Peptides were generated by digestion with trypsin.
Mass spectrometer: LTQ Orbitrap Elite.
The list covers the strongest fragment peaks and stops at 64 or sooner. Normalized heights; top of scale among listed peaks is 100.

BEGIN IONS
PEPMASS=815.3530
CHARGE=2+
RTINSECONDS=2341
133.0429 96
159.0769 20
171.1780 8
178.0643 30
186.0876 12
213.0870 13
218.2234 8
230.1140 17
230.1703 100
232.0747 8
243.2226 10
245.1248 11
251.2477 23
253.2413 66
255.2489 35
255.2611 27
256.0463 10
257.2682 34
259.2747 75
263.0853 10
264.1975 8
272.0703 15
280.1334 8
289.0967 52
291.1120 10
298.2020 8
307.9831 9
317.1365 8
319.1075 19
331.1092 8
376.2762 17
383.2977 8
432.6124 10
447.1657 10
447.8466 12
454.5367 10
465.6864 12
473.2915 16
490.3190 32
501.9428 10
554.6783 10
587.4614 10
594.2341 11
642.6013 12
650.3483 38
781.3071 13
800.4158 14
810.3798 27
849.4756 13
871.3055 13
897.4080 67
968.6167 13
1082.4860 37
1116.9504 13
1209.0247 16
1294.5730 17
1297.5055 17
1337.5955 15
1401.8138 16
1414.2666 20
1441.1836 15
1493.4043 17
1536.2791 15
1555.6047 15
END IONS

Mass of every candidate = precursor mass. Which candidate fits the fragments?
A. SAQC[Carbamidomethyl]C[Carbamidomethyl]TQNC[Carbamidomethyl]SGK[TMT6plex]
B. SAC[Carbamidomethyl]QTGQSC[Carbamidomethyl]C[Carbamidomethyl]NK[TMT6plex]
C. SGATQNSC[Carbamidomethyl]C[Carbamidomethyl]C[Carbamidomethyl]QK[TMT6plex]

B.

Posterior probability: 99%
Assignments: 376.2762 [y1], 490.3190 [y2], 650.3483 [y3], 810.3798 [y4], 897.4080 [y5], 1082.4860 [y7], 159.0769 [b2], 319.1075 [b3], 447.1657 [b4], 473.2915 [y2-17], 1294.5730 [y9-17], 291.1120 [a3], 133.0429 [imm. C(cam)], 230.1703 [tag ion]